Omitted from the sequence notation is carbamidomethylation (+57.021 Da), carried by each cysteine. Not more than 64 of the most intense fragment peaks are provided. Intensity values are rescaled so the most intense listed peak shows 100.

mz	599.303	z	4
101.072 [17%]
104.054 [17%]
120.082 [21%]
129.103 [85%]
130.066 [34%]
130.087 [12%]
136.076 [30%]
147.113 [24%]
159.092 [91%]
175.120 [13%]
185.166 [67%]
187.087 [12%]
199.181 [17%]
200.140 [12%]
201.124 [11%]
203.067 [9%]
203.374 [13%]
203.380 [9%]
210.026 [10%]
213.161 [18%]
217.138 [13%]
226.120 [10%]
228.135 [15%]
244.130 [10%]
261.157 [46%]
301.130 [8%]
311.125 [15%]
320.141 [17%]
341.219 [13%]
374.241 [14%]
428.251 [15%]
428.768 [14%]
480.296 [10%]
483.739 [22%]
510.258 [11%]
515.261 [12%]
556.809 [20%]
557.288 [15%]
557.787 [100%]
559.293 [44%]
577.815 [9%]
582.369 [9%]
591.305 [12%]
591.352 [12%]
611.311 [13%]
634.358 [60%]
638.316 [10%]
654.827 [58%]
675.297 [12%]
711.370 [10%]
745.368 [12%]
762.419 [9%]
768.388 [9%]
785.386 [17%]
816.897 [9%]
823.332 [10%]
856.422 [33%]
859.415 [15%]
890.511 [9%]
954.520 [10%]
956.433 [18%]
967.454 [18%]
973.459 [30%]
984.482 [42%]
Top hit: KLGEMWNNLSDSEKQPYINK
Estimated probability: 0.99
Formula: C105H164N28O34S | Explained intensity: 47% | Backbone bonds with an ion: 13 of 19 | Precursor neutral mass: 2393.183 Da
Peak identities: imm. W = 159.092 | y1-18 = 129.103 | y5 = 634.358 | y11^2+ = 654.827 | y2 = 261.157 | b5 = 559.293 | imm. Y = 136.076 | b8 = 973.459 | y1 = 147.113 | b8-17 = 956.433 | imm. Q = 101.072 | imm. M = 104.054 | b7 = 859.415 | b4 = 428.251 | y3 = 374.241 | y10^2+ = 611.311 | b6 = 745.368 | y1-17 = 130.087 | y12^2+ = 711.370 | y2-17 = 244.130 | y7 = 890.511 | y6 = 762.419 | y13^2+ = 768.388 | b14^2+ = 816.897

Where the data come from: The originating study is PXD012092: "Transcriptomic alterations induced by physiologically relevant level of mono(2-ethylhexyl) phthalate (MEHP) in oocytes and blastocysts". The sample comes from Bos taurus. The study tests whether a physiologically relevant residual level of MEHP (20 nM) during in vitro maturation of bovine oocytes alters the oocytes and the blastocysts derived from them. The oocytes were matured with or without MEHP for 22 h, and a feasibility proteomic comparison was made on pools of 200 mature oocytes per group (control and MEHP). The proteins had been digested by trypsin. The instrument in this experiment was Q Exactive.